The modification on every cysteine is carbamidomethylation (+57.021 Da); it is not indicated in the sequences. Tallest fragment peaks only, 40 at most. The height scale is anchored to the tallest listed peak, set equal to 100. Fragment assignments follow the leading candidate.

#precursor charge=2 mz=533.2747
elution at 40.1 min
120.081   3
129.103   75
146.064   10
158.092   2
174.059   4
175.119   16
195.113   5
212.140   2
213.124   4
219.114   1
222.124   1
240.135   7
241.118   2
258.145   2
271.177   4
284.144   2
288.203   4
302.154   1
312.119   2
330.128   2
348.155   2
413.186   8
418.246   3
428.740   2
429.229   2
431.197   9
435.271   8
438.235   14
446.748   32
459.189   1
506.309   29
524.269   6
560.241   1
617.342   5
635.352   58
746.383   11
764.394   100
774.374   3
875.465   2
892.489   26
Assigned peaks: 120.081: F immonium, 146.064: a1, 158.092: y1-NH3, 174.059: b1, 175.119: y1, 219.114: internal-AF, 240.135: internal-KE-H2O, 258.145: internal-KE, 271.177: y2-NH3, 284.144: b2-H2O, 288.203: y2, 302.154: b2, 312.119: internal-EEA-H2O, 330.128: internal-EEA, 348.155: internal-EAF, 413.186: b3-H2O, 418.246: y3-NH3, 431.197: b3, 435.271: y3, 438.235: y7-NH3++, 446.748: y7++, 506.309: y4, 524.269: prec-H2O++, 560.241: b4, 617.342: y5-H2O, 635.352: y5, 746.383: y6-H2O, 764.394: y6, 875.465: y7-NH3, 892.489: y7
What it could be:
1. (ac)-MKEEAFLR 99%
Intensity explained: 79%
Protein: Oxysterol-binding protein-related protein 5 (OSBPL5, Q9H0X9)
Residues: 1-8
Protein's organism: Homo sapiens
Neutral mass: 1064.535 Da
Stretches of unproven order: none

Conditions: Sample origin: Homo sapiens. Enzyme used for proteolysis: trypsin. Fragmented by HCD.